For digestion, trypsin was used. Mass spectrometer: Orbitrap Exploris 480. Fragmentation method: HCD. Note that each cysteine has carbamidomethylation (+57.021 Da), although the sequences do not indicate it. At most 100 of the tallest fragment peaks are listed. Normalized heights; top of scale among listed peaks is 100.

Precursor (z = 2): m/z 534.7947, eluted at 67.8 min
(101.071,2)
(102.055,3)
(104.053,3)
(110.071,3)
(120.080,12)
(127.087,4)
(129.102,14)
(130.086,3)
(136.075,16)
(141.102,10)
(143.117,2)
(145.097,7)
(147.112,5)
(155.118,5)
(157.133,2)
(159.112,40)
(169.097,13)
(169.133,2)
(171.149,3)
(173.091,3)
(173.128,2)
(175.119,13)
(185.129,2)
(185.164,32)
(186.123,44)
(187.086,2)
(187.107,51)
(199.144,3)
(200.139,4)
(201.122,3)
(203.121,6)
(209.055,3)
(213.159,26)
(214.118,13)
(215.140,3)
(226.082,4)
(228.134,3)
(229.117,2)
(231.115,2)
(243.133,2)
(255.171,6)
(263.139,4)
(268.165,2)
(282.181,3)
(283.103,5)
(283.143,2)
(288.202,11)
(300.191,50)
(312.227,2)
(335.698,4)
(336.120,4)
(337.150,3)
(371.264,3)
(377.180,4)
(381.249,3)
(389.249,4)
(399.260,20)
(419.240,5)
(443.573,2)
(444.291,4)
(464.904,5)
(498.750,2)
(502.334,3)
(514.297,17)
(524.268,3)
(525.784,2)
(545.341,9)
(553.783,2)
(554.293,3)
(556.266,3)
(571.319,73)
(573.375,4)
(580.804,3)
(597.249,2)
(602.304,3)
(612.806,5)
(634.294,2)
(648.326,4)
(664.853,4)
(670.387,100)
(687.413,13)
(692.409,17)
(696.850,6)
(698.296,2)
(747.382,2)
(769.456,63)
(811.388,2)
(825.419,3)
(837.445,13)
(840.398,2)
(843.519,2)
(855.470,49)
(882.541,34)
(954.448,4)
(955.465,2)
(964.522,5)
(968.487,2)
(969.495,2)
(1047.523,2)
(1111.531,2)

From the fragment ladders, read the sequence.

Neutral precursor mass: 1067.575 Da, from m/z 534.7947 at charge 2+.

y series from the C-terminal end, starting value H2O + H+ (19.018):
y1 175.119: +156.101 = R
y2 288.202: +113.083 = L/I
y3 389.249: +101.047 = T
y4 502.334: +113.085 = L/I
y5 573.375: +71.041 = A
y6 687.413: +114.038 = N
Step from the final y ion to the whole peptide (MH+): 381.17 = an open gap

b ions, from the N-terminus, starting at a proton (1.007):
b 226.082: +225.075 = an open gap
b 283.103: +57.021 = G

b 283.103 plus y 687.413 differs from the neutral mass plus two protons by 99.07 = V

Partial sequence: [225.075]GVNALTLR. Leu and Ile weigh the same, so both are written L.

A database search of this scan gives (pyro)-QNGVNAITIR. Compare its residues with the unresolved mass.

(pyro)-QN weighs 225.075, for the gap of 225.075.
The whole peptide comes to 1067.572 Da, against 1067.575 measured.

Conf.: 0.90
Peak annotations:
- Imm-Q, 101.07
- y1, 175.12
- b2-NH3, 209.06
- b2, 226.08
- b3, 283.10
- y2, 288.20
- y6-NH3++, 335.70
- y3, 389.25
- y4, 502.33
- prec-H2O++, 525.78
- y5, 573.38
- y6-NH3, 670.39
- y6, 687.41
- y7-NH3, 769.46
Probably mixed in: SVIVVGPELR (2+, m/z 534.82): b2 187.11, b3 300.19, b4 399.26, y4 514.30, y5 571.32, y8 882.54